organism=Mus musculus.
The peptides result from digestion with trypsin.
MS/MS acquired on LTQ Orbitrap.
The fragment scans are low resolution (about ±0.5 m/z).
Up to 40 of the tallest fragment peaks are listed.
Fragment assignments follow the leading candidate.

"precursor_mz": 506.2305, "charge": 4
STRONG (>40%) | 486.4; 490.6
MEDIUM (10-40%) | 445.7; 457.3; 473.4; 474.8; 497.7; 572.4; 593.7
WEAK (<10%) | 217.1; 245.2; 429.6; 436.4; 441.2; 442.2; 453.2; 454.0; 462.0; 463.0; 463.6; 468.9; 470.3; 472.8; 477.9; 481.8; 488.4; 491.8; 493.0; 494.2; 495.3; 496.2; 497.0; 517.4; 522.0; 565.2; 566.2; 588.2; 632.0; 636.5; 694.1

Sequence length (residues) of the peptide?
Residue count: 17.

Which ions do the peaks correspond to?
565.2 (y4+), 517.4 (y8++), 593.7 (y15+++), 245.2 (b2+), 588.2 (b5+), 442.2 (b4-H2O+), 486.4 (b9-H2O++), 217.1 (a2+)

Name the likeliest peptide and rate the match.
DESKKTANDM[+15.9949]IHAENM[+15.9949]R [99%]

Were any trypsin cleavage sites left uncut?
Missed sites: 2, after K4 and K5.

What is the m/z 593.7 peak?
You are looking at y15+++ at m/z 593.7, which corresponds to the last 15 residues (SKKTANDMIHAENMR), charge 3+.